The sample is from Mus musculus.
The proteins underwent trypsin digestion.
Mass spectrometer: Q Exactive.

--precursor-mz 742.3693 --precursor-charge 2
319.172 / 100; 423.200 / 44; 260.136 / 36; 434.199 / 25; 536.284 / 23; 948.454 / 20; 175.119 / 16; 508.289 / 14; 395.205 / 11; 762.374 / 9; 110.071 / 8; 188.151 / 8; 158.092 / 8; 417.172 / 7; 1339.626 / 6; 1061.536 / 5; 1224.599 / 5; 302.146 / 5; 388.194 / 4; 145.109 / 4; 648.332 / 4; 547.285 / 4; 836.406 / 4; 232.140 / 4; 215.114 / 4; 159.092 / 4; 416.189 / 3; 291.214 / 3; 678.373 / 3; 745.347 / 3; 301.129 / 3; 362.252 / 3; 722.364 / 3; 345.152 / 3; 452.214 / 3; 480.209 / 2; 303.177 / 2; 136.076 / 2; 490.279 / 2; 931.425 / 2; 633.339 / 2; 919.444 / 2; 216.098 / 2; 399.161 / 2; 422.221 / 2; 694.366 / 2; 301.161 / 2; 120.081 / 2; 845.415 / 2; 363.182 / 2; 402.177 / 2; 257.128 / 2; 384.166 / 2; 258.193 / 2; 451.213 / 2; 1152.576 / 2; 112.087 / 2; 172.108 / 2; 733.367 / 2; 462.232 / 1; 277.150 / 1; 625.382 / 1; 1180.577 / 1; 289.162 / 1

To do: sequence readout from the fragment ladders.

Taking the precursor at m/z 742.3693 with its charge of 2+, we get a neutral mass of 1482.724 Da.

The y series is read from the C-terminus and starts from water plus a proton (19.018):
y1 175.119: +156.101 = R
y2 232.140: +57.021 = G
y3 319.172: +87.032 = S
y4 434.199: +115.027 = perhaps D
y5 547.285: +113.086 = L/I
y6 648.332: +101.047 = T
y7 762.374: +114.042 = N
y8 948.454: +186.080 = W
y9 1061.536: +113.082 = L/I
y10 1224.599: +163.063 = Y
Delta (MH+ - last y): 259.13 = D with the terminal +144.10

b ladder from the N-terminus, baseline proton = 1.007:
b1 260.136: +259.129 = D with the terminal +144.10
b2 423.200: +163.064 = Y
b3 536.284: +113.084 = L/I
b4 722.364: +186.080 = W
b5 836.406: +114.042 = N

Sequence with mass gaps: (itraq4)-DYLWNTL[115.027 Da]SGR. Each L may be isoleucine.

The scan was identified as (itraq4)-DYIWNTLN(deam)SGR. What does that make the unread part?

115.027: N(deam), 115.027 by calculation
Calculated mass 1482.722 Da; observed 1482.724 Da.

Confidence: very strong
Fragment ions: 319.172 (y3), 423.200 (b2), 260.136 (b1), 434.199 (y4), 536.284 (b3), 948.454 (y8), 175.119 (y1), 508.289 (a3), 395.205 (a2), 762.374 (y7), 158.092 (y1-NH3), 417.172 (y4-NH3), 1061.536 (y9), 1224.599 (y10), 302.146 (y3-NH3), 145.109 (intact tag), 648.332 (y6), 547.285 (y5), 836.406 (b5), 232.140 (y2), 215.114 (y2-NH3), 159.092 (imm W), 416.189 (y4-H2O), 745.347 (y7-NH3), 301.129 (internal-WN), 722.364 (b4), 136.076 (imm Y), 931.425 (y8-NH3), 919.444 (b6-H2O), 216.098 (internal-NT), 694.366 (a4), 301.161 (y3-H2O), 402.177 (internal-WNT), 384.166 (internal-WNT-H2O), 112.087 (imm R-NH3), 733.367 (prec-H2O^2+)